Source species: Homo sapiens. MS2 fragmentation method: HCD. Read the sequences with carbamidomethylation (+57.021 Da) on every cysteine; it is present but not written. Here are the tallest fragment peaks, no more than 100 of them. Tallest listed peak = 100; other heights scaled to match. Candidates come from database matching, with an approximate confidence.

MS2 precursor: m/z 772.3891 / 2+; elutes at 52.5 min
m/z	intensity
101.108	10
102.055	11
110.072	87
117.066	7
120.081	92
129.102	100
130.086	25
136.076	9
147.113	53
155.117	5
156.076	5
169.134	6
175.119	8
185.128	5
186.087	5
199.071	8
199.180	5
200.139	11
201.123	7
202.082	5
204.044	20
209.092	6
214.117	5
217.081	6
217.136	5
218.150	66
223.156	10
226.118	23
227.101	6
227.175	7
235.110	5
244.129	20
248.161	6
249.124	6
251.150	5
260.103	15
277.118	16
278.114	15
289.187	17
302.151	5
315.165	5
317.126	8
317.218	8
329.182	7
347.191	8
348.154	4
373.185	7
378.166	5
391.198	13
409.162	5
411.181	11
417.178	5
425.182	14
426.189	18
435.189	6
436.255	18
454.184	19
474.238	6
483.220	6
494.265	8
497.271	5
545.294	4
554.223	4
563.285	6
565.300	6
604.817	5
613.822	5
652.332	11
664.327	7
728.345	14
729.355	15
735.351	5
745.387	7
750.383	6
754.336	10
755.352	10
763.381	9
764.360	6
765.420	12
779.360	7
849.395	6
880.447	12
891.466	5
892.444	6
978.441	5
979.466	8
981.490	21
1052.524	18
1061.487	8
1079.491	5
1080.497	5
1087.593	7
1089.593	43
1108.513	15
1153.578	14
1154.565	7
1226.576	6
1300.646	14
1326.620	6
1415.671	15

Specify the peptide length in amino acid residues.
It contains 14 residues.

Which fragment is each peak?
147.11 y(1) | 218.15 y(2) | 289.19 y(3) | 436.26 y(4) | 565.30 y(5) | 652.33 y(6) | 765.42 y(7) | 880.45 y(8) | 981.49 y(9) | 1052.52 y(10) | 1153.58 y(11) | 1300.65 y(12) | 1415.67 y(13) | 244.13 b(2) | 391.20 b(3) | 563.29 b(5) | 664.33 b(6) | 779.36 b(7) | 892.44 b(8) | 979.47 b(9) | 1108.51 b(10) | 1326.62 b(12) | 129.10 y(1)-H2O | 130.09 y(1)-NH3 | 200.14 y(2)-H2O | 201.12 y(2)-NH3 | 226.12 b(2)-H2O | 227.10 b(2)-NH3 | 373.19 b(3)-H2O | 474.24 b(4)-H2O | 101.11 a(1) | 763.38 parent-H2O 2+ | 199.07 int TD-H2O | 217.08 int TD | 249.12 int FT | 277.12 int EF | 348.15 int EFA | 435.19 int DFTA | 102.06 imm E | 120.08 imm F

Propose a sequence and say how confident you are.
{"KDFTATDLSEFAAK": "confident, 99%"}

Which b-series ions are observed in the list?
b2, b3, b5, b6, b7, b8, b9, b10 and b12.

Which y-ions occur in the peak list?
y1, y2, y3, y4, y5, y6, y7, y8, y9, y10, y11, y12 and y13.